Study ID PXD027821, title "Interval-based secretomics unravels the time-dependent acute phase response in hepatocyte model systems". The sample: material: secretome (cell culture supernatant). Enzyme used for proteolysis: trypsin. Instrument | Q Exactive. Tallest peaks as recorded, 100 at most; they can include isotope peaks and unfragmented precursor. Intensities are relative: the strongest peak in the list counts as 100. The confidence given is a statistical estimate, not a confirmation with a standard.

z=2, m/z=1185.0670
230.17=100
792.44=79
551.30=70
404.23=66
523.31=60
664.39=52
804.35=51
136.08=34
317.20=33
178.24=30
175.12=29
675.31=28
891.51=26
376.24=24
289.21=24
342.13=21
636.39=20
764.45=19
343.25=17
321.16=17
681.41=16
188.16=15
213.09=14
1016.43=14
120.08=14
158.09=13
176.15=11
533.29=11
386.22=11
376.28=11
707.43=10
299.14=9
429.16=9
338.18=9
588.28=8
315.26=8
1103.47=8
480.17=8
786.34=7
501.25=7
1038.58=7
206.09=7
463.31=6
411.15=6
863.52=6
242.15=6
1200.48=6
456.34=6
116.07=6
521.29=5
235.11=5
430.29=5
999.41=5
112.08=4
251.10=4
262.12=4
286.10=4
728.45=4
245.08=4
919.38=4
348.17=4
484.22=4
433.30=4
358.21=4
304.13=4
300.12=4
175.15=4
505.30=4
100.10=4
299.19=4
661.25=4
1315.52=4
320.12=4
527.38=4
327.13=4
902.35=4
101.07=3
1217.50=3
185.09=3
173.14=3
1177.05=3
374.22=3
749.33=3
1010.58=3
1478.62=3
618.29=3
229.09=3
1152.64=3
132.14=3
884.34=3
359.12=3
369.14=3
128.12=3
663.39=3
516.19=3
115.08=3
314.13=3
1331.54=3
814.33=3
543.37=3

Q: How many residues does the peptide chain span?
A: Peptide length = 18 residues.

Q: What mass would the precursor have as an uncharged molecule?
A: In daltons, 2368.119, from (m/z − 1.00728) × 2.

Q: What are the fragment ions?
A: 175.12 = y(1) +R | 338.18 = y(2) +Y | 501.25 = y(3) +Y | 588.28 = y(4) +S | 675.31 = y(5) +S | 804.35 = y(6) +E | 919.38 = y(7) +D | 1016.43 = y(8) +P | 1103.47 = y(9) +S | 1217.50 = y(10) +N | 1478.62 = y(12) +FN | 317.20 = b(1) +(tmt)-S | 404.23 = b(2) +S | 551.30 = b(3) +F | 664.39 = b(4) +L | 792.44 = b(5) +Q | 891.51 = b(6) +V | 1038.58 = b(7) +F | 321.16 = y(2)-NH3 | 484.22 = y(3)-NH3 | 786.34 = y(6)-H2O | 902.35 = y(7)-NH3 | 999.41 = y(8)-NH3 | 1200.48 = y(10)-NH3 | 386.22 = b(2)-H2O | 533.29 = b(3)-H2O | 289.21 = a(1) | 376.24 = a(2) | 523.31 = a(3) | 636.39 = a(4) | 764.45 = a(5) | 863.52 = a(6) | 1010.58 = a(7) | 185.09 = int. SP | 213.09 = int. PD | 229.09 = int. NN | 235.11 = int. SF | 242.15 = int. LQ | 245.08 = int. DE | 251.10 = int. SY | 262.12 = int. FN | 299.14 = int. YY-CO | 300.12 = int. SPD | 327.13 = int. YY | 342.13 = int. PDE | 429.16 = int. SPDE | 516.19 = int. PDESS | 120.08 = imm. F | 136.08 = imm. Y | 230.17 = whole tag

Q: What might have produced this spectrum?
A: (tmt)-SSFLQVFNNSPDESSYYR - high, 99%

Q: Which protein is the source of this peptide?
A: Protein transport protein Sec23A (SEC23A, Q15436), residues 587 to 604.

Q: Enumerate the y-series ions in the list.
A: y1, y2, y3, y4, y5, y6, y7, y8, y9, y10 and y12.

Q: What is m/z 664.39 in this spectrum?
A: You are looking at b(4) at m/z 664.39, which corresponds to the first 4 residues (SSFL), charge 1+.

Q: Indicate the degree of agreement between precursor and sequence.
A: Taking 1185.0660 as the calculated m/z, the error equals +0.8 ppm.